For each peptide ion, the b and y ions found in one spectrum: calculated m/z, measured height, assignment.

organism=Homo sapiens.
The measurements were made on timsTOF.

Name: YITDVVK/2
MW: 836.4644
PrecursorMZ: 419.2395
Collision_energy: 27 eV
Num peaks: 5
345.250 65 y3
460.277 47 y4
493.229 40 b4
561.324 100 y5
674.408 46 y6

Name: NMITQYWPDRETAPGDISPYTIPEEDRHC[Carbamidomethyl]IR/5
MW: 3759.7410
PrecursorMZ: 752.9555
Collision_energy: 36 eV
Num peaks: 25
246.091 27 b2
288.203 46 y2
359.175 24 b3
428.714 52 y6 2+
460.222 11 b4
585.293 26 y4
606.283 67 y9 2+
653.306 46 b10 2+
662.825 48 y10 2+
713.349 56 y11 2+
741.394 41 y5
751.344 20 b6
768.351 34 b12 2+
794.880 27 y12 2+
803.870 44 b13 2+
843.407 43 y13 2+
886.923 100 y14 2+
937.424 31 b7
938.420 23 b16 2+
943.465 31 y15 2+
985.463 35 y7
994.962 24 b17 2+
1078.016 45 y18 2+
1149.503 19 b9
1211.559 22 y9

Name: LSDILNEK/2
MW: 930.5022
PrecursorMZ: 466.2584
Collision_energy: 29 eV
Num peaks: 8
316.150 63 b3
390.198 51 y3
429.234 46 b4
503.282 7 y4
616.366 70 y5
656.361 56 b6
731.393 80 y6
818.425 100 y7

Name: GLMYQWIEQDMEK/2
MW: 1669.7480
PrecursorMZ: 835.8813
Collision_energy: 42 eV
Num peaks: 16
276.155 29 y2
302.153 44 b3
407.196 25 y3
465.217 24 b4
593.275 22 b5
650.281 30 y5
779.324 26 y6
779.354 39 b6
892.408 100 y7
892.439 14 b7
1021.481 5 b8
1078.487 44 y8
1206.546 21 y9
1369.609 10 y10
1395.607 10 b11
1500.650 11 y11

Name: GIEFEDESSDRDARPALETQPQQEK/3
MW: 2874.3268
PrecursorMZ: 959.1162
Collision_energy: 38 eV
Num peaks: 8
629.325 89 y5
748.397 100 y13 2+
804.350 96 b14 2+
858.432 56 y7
1028.506 84 y18 2+
1093.028 65 y19 2+
1236.567 79 b22 2+
1300.597 44 b23 2+

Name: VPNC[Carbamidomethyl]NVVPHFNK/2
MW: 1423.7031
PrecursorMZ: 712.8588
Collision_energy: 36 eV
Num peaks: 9
408.224 35 y3
545.283 66 y4
585.245 80 b5
642.336 100 y5
684.313 12 b6
741.404 42 y6
783.382 34 b7
954.516 16 y8
1164.562 51 b10

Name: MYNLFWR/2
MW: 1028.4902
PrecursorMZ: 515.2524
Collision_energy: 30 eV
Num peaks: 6
361.198 41 y2
409.154 35 b3
508.267 70 y3
621.351 27 y4
735.394 100 y5
898.457 47 y6